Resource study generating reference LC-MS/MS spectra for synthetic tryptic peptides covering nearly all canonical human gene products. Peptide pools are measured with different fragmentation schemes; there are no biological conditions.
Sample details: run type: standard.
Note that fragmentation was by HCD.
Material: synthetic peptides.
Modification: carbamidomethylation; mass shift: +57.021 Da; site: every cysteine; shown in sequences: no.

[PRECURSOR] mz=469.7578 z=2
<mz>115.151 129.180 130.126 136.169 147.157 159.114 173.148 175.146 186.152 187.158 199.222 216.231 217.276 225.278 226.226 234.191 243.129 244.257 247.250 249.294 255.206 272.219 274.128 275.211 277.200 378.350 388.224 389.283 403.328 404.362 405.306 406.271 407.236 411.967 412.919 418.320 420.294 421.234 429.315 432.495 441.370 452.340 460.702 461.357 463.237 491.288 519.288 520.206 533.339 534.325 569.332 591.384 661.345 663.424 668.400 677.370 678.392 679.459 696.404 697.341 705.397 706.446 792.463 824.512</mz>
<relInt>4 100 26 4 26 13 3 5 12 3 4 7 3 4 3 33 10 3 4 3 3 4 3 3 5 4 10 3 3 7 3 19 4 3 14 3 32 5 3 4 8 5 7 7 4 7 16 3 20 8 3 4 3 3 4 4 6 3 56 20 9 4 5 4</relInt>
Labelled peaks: 519.288 is b5
Peptide: GGKYIWSK (weak, 60%)
Observed mass: 937.501 Da